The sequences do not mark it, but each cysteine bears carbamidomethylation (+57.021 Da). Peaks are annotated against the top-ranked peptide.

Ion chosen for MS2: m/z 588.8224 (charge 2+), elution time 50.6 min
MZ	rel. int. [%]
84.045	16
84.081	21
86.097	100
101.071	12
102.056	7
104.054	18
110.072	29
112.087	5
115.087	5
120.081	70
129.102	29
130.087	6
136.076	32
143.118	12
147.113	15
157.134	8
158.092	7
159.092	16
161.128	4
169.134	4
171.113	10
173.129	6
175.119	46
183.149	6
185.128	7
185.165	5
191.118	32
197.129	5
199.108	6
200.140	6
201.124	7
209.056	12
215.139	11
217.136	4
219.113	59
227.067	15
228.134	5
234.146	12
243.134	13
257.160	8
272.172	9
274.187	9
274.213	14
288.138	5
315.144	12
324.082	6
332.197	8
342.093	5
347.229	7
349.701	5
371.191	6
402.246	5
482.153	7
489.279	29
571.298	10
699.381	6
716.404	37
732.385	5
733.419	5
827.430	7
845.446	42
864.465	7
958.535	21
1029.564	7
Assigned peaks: 175.119 y(1) +R | 274.187 y(2) +V | 402.246 y(3) +Q | 489.279 y(4) +S | 716.404 y(6) +QV | 845.446 y(7) +E | 958.535 y(8) +L | 1029.564 y(9) +A | 219.113 b(2) +FA | 332.197 b(3) +L | 158.092 y(1)-NH3 | 257.160 y(2)-NH3 | 699.381 y(6)-NH3 | 349.701 y(6)-H2O++ | 827.430 y(7)-H2O | 191.118 a(2) | 157.134 AL-CO internal | 185.128 AL internal | 200.140 QV-CO internal | 215.139 LE-CO internal | 228.134 QV internal | 243.134 LE internal | 371.191 LEQ internal | 84.045 imm. E-H2O | 86.097 imm. L/I | 101.071 imm. Q | 102.056 imm. E | 112.087 imm. R-NH3 | 120.081 imm. F
Suggested sequence: FALEQVSQVR [0.99]
Mods: none
Formula: C52H85N15O16
Share of listed intensity explained: 62%
Backbone bonds with an ion: 8 of 9
Source protein: DUF4340 domain-containing protein (MXAN_0446, Q1DF57)
Protein positions: 327-336
Neutral mass: 1175.630 Da

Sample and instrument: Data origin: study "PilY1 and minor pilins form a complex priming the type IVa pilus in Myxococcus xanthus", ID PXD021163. The biological source of the sample is Myxococcus xanthus DK 1622. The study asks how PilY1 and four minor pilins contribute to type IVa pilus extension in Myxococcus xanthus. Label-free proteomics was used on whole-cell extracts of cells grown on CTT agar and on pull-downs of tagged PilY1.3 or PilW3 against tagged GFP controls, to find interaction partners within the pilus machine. Sample details: strain: DK1622 derivative. Protein digestion was performed with trypsin. What were the spectra measured on? Q Exactive.